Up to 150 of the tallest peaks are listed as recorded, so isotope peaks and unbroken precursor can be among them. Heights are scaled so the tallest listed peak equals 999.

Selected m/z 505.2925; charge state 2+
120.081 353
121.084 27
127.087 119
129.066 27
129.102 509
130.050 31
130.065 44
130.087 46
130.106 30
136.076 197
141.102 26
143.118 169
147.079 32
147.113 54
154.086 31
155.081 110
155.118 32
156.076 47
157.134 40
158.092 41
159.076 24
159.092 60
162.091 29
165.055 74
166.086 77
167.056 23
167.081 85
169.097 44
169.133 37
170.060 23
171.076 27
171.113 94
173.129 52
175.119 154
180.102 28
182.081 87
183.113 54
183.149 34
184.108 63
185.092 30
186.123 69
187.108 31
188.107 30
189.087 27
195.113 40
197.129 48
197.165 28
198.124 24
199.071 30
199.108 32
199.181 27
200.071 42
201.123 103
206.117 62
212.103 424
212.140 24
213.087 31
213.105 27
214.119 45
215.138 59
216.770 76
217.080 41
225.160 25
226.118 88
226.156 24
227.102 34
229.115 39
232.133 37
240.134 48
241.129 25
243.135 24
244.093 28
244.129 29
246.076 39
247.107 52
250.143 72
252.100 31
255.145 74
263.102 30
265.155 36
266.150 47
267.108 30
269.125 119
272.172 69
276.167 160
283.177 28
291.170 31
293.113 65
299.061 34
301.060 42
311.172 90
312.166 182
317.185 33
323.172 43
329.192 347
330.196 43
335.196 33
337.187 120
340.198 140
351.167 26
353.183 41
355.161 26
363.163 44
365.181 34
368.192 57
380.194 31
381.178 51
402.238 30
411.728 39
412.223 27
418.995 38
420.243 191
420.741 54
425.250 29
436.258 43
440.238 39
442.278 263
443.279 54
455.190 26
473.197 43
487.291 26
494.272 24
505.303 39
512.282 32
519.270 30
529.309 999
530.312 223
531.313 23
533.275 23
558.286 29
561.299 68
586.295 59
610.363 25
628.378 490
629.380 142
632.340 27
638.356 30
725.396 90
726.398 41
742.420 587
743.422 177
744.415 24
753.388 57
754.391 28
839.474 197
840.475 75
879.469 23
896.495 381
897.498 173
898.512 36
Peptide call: IGPNVSIGPR
Certainty: tentative, 50%
Competing matches: LGPNVSIGPR - tentative, 50%
The sequence fits with Ile and with Leu.
Neutral mass: 1008.570 Da
Interpreted peaks under the best match:
y1 +R	175.119
y2 +P	272.172
y3 +G	329.192
y4 +I	442.278
y5 +S	529.309
y6 +V	628.378
y7 +N	742.420
y8 +P	839.474
y8^2+	420.243
y9 +G	896.495
b2 +IG	171.113
y1-NH3	158.092
y2-NH3	255.145
y3-NH3	312.166
y4-NH3	425.250
y5-NH3	512.282
y6-H2O	610.363
y7-NH3	725.396
y8-NH3^2+	411.728
y9-NH3	879.469
y9-NH3^2+	440.238
b4-NH3	365.181
a2	143.118
internal GP-CO	127.087
internal GP	155.081
internal VS-H2O	169.097
internal SI-CO	173.129
internal SI-H2O	183.113
internal PN-CO	184.108
internal NV-CO	186.123
internal VS	187.108
internal SI	201.123
internal PN	212.103
internal NV	214.119
internal GPN	269.125
internal PNV	311.172
internal GPNV	368.192
internal PN iso1	213.105
y3 iso1	330.196
y8^2+ iso1	420.741
y4 iso1	443.279
y5 iso1	530.312
y5 iso2	531.313
y6 iso1	629.380
y7-NH3 iso1	726.398
y7 iso1	743.422
y8 iso1	840.475
y9 iso1	897.498

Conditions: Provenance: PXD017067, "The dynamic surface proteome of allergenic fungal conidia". Digestion protease: trypsin. Mass spectrometer used: Q Exactive.